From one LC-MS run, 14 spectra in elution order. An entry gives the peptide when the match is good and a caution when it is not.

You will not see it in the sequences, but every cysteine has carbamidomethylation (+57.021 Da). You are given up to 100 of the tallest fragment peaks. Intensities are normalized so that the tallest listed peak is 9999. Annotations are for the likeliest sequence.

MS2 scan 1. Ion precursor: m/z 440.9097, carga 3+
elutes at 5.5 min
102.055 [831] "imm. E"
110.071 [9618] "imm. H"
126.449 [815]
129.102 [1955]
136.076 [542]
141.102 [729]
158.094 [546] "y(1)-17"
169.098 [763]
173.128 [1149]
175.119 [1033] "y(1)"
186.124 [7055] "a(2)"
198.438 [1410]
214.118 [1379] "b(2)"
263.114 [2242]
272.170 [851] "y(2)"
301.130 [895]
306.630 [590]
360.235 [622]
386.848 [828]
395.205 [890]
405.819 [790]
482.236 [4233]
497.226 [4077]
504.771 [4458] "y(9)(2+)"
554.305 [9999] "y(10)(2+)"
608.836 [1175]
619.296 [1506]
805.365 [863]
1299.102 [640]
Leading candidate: NVVSVAGERHPR
P(correct): 80%
Runners-up: another sequence or form [20%]

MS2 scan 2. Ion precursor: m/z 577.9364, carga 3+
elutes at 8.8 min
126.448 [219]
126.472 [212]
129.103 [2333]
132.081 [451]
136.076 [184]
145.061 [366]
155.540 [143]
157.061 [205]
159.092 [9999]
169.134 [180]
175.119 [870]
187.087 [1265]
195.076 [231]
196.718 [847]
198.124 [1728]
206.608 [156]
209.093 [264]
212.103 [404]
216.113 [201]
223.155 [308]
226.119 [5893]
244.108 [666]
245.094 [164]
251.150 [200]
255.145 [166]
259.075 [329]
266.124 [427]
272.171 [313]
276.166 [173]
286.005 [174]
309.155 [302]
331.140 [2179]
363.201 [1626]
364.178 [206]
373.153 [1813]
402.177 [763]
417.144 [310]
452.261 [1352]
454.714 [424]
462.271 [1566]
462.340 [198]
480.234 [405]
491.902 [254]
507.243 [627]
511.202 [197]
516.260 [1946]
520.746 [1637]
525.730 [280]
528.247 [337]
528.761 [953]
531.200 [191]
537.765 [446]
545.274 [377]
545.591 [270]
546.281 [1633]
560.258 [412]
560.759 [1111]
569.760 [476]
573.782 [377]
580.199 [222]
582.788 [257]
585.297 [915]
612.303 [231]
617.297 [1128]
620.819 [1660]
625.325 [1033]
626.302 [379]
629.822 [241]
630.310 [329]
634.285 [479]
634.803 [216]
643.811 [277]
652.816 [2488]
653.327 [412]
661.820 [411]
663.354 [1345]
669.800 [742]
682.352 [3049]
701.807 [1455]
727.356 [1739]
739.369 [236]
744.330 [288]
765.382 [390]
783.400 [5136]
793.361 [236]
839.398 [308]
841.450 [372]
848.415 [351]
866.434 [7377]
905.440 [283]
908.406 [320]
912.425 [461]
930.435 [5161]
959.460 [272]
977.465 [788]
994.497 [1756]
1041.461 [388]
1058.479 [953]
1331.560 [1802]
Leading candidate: none found

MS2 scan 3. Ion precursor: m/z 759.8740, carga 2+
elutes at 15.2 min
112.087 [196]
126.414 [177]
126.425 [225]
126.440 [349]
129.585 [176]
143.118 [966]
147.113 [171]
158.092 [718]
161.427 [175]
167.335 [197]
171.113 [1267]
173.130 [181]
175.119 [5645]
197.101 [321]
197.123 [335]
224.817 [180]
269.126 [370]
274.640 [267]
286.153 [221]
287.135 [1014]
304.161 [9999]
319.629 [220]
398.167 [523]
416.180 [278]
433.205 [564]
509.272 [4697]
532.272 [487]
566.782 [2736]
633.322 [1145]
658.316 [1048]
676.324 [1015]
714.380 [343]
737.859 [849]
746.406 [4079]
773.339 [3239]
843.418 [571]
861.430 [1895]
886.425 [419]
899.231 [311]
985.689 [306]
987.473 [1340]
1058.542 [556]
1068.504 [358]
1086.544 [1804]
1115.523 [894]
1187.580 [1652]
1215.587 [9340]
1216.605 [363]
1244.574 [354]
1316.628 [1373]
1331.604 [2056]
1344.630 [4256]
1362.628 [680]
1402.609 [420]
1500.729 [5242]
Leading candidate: unassigned

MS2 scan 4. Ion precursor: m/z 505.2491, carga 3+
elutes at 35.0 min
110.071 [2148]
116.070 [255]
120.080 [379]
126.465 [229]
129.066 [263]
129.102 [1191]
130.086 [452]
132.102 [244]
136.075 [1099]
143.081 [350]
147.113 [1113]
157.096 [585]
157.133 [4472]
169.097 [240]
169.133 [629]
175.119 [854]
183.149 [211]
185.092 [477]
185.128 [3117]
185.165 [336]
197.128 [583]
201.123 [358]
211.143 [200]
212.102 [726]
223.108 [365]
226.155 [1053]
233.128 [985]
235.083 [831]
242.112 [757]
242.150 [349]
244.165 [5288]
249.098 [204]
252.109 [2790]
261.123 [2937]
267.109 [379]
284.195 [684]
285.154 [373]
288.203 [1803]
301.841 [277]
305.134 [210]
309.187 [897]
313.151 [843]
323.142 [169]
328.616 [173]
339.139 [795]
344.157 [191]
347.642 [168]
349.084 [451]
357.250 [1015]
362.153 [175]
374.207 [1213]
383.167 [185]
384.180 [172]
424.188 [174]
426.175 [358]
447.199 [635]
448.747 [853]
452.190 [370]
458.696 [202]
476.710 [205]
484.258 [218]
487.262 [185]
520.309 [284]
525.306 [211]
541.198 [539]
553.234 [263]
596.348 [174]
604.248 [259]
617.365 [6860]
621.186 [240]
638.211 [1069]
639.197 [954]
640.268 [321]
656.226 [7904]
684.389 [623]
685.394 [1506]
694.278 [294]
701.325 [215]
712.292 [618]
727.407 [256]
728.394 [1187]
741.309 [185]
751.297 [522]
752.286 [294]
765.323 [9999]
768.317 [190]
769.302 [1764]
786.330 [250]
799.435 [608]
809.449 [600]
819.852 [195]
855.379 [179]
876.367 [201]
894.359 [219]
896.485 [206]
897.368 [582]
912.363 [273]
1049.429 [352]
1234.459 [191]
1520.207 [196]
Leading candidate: none found

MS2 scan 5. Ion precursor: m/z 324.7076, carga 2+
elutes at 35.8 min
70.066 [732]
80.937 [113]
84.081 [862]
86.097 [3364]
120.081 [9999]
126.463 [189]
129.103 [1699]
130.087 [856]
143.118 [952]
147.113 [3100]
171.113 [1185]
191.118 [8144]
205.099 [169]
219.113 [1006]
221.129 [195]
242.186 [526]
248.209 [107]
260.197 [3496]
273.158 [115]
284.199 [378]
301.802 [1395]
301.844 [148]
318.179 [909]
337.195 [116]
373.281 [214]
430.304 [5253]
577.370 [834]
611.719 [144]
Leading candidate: none found

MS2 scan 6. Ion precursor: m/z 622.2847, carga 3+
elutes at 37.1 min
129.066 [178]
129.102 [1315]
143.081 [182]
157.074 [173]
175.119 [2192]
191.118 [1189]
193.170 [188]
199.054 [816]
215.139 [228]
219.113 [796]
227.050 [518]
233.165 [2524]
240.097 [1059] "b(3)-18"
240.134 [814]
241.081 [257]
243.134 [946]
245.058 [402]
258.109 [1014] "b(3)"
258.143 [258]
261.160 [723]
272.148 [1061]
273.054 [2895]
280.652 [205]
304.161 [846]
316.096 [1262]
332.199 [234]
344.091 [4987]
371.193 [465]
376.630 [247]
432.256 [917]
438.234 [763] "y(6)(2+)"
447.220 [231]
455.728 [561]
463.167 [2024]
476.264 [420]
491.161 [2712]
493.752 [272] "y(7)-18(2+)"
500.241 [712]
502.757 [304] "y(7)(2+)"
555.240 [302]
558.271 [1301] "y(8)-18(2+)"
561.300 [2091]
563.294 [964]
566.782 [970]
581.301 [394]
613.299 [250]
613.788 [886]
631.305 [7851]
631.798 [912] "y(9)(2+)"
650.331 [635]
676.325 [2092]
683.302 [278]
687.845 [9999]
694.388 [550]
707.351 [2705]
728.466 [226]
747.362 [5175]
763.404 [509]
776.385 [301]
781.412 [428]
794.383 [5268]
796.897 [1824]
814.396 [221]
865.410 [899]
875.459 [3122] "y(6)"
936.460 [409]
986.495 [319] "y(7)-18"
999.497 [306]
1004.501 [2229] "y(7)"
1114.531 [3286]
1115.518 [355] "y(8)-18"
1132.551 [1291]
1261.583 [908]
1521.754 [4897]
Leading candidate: EGAPM[Oxidation]TEEEEKEWRK
P(correct): 60%
Runners-up: another sequence or form [40%]
Probable co-eluting peptide: STGVHVLSM[Oxidation]AASGSSGMLR (3+, m/z 621.97): y(5) 563.29, b(6) 581.30, b(8) 781.41, y(9) 865.41

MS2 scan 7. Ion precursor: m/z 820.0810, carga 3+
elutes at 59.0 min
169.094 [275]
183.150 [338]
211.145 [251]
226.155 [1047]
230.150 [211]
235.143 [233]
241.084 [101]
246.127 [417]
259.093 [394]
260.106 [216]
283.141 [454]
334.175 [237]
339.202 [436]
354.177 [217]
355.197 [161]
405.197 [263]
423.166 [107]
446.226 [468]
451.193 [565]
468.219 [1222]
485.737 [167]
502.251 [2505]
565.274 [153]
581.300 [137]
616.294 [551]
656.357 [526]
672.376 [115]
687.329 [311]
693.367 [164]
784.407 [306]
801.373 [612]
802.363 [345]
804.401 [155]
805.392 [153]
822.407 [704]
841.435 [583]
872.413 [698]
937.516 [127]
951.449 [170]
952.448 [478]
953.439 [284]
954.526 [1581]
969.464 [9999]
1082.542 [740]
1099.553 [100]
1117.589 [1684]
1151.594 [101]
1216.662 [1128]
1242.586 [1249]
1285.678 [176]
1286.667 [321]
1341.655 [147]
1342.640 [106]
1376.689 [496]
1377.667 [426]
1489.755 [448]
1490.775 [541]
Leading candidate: none found

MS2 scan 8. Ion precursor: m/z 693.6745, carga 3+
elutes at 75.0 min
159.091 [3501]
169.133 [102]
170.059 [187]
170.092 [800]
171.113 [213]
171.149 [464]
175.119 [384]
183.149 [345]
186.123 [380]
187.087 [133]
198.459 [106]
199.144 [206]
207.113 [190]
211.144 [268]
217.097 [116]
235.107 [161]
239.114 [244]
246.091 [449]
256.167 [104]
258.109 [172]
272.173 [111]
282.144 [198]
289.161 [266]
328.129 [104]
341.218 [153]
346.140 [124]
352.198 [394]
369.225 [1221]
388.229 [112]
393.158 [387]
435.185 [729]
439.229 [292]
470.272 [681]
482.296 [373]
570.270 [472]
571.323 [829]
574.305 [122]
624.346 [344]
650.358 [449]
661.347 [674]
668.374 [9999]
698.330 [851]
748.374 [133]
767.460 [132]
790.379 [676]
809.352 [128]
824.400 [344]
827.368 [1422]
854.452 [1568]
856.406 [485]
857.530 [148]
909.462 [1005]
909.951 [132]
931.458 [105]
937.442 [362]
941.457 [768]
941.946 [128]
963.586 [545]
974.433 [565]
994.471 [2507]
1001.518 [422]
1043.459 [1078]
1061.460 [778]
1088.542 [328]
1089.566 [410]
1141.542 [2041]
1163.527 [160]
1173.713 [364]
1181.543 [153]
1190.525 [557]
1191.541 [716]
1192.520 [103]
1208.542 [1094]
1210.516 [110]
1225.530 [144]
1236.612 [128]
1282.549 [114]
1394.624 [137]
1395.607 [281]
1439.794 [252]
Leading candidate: no reliable match

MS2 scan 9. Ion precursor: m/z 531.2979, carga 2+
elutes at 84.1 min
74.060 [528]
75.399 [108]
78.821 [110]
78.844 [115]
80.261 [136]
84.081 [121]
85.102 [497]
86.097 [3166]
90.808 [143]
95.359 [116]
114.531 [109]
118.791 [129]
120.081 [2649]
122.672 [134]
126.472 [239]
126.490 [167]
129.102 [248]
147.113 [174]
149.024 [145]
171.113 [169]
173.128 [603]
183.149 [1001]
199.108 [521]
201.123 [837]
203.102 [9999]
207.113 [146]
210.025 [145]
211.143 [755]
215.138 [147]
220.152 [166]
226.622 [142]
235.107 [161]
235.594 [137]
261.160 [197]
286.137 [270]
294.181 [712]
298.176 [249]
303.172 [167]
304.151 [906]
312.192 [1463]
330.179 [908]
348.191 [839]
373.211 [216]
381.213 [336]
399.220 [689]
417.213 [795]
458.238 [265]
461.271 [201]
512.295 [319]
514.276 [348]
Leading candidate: no reliable match

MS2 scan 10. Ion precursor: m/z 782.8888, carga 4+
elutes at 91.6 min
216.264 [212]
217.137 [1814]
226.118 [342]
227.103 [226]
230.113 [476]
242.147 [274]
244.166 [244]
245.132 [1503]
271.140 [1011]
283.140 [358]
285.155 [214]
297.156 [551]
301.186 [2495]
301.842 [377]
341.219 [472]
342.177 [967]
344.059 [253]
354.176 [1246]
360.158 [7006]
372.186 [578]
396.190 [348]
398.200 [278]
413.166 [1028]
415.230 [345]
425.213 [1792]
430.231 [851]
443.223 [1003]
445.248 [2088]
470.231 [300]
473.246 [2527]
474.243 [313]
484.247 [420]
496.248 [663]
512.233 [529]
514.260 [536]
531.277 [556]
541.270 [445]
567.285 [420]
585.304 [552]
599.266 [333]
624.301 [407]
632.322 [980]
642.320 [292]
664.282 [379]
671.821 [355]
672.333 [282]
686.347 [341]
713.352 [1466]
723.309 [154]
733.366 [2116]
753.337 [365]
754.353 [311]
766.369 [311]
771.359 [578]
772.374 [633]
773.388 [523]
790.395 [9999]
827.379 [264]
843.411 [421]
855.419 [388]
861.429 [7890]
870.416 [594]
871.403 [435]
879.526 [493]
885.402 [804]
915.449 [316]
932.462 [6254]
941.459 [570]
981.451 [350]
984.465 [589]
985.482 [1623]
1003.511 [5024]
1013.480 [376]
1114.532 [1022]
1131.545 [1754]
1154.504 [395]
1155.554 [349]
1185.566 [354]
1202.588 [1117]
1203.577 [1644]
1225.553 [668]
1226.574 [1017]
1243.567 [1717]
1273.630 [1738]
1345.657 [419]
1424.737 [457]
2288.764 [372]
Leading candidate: unassigned

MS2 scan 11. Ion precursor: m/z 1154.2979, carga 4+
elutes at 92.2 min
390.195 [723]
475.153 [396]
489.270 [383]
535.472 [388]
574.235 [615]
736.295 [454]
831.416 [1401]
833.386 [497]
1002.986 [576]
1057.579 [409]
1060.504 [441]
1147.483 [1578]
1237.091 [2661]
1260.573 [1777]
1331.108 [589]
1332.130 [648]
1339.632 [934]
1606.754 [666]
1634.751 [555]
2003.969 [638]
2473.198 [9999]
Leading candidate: unassigned

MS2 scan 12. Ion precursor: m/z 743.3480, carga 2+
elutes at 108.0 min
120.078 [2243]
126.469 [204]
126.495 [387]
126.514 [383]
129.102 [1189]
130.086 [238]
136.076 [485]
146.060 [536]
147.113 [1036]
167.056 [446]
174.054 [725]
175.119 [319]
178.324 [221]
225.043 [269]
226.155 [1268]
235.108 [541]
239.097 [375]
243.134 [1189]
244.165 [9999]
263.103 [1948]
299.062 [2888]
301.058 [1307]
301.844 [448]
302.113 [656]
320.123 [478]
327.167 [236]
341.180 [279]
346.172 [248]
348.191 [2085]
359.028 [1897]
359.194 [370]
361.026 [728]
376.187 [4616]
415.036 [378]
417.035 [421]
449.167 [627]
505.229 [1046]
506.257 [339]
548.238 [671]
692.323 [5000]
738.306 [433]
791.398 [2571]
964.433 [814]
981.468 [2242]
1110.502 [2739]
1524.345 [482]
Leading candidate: no reliable match

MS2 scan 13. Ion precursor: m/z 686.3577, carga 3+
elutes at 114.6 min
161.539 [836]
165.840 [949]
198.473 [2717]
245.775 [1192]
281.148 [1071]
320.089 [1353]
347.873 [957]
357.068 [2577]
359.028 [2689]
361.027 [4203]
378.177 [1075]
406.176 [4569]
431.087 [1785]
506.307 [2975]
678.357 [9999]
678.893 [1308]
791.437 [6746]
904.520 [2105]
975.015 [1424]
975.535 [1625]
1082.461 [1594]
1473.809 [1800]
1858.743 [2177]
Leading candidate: no peptide assigned

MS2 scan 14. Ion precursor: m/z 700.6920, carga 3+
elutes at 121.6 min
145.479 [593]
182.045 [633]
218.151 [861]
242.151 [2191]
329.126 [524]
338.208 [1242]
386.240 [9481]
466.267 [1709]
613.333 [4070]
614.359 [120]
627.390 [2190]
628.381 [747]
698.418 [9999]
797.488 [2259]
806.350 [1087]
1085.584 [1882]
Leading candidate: no peptide assigned

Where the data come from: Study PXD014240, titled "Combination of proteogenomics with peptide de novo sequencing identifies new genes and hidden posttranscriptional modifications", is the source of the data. Organism(s): Sordaria macrospora. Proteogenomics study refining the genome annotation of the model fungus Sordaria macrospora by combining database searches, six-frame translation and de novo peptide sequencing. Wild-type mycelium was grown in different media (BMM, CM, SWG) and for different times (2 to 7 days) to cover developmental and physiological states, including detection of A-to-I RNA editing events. Sample details: strain: R19027 (wild type); genotype: wild type; genome: PRJNA391581; material: mycelium; time: 7 days; medium: BMM liquid medium; method: trypsin digestion, pH 8. Protease for the digest: trypsin.